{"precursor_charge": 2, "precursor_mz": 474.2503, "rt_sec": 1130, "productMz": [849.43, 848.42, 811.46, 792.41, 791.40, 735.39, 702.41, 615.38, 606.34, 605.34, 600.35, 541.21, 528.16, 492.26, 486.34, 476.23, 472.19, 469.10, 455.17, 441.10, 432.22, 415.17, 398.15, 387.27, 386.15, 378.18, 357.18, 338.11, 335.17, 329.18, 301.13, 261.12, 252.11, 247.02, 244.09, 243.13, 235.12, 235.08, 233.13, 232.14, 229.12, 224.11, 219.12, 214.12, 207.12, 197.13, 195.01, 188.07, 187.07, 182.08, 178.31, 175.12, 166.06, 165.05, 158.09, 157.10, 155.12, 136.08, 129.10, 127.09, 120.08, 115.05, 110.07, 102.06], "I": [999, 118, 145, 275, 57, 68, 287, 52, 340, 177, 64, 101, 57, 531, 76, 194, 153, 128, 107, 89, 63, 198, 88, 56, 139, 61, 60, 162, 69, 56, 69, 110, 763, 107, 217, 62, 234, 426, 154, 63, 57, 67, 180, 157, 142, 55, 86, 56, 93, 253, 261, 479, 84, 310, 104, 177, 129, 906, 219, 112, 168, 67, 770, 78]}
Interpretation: VGGELPYGR
Probability correct: 99%
Chemical formula: C42H66N12O13 | Calculated monoisotopic mass: 946.4872 Da | Share of listed intensity explained: 28% | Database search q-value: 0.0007 | Source protein: Basement membrane-specific heparan sulfate proteoglycan core protein (O3P69_003490, A0AAW0UMJ9) | Residues: 1056-1064 | Species: Scylla paramamosain | Order taken from the database: P6-Y7
Annotated peaks: 102.06 -> imm. E; 129.10 -> a_2; 136.08 -> imm. Y; 157.10 -> b_2; 158.09 -> y_1-17; 175.12 -> y_1; 214.12 -> b_3; 232.14 -> y_2; 244.09 -> internal GGE; 357.18 -> internal GGEL; 378.18 -> y_3-17; 492.26 -> y_4; 605.34 -> y_5; 791.40 -> y_7; 848.42 -> y_8

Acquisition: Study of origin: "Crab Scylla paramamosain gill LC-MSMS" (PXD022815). This sample is of Scylla paramamosain origin. The protease here was trypsin. The spectra come from Orbitrap Fusion Lumos, and fragmentation was by HCD.